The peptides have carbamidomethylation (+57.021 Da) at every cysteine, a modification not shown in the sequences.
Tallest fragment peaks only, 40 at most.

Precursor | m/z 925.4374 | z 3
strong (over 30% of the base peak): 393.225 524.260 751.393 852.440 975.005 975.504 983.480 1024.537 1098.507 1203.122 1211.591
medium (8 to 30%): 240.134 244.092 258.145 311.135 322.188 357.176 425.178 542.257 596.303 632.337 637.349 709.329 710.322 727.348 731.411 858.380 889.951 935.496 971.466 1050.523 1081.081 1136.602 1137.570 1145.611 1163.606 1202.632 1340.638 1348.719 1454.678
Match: EAQNVNAMLTTFNEIDMTNIMAFR (confidence 99%)
Modified residues: none | Chemical formula: C118H188N32O39S3 | Theoretical neutral mass: 2773.2874 Da | Mass error: +1.1 ppm | Protein match: Dihydrolipoyllysine-residue succinyltransferase component of 2-oxoglutarate dehydrogenase complex, mitochondrial (PSYICH_LOCUS15619, A0A9P0DBL7) | Position in protein: 268-291 | Precursor neutral mass: 2773.290 Da | Order not fixed by the main ion series: E1-V5, N6-M8, T10-F12, F23-R24
Assigned peaks:
| m/z | ion |
|---|---|
| 244.09 | int. NE |
| 311.14 | b3-H2O |
| 322.19 | y2 |
| 357.18 | int. NEI |
| 393.23 | y3 |
| 425.18 | b4-H2O |
| 524.26 | y4 |
| 542.26 | b5 |
| 637.35 | y5 |
| 709.33 | b7-H2O |
| 751.39 | y6 |
| 852.44 | y7 |
| 858.38 | b8 |
| 971.47 | b9 |
| 983.48 | y8 |
| 1098.51 | y9 |
| 1211.59 | y10 |
| 1340.64 | y11 |
| 1454.68 | y12 |

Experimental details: Source species: Psylliodes chrysocephalus. Sample details: material: whole body, adult females (pool of 4). Digestion protease: trypsin. Precursors were fragmented using HCD; instrument: Q Exactive.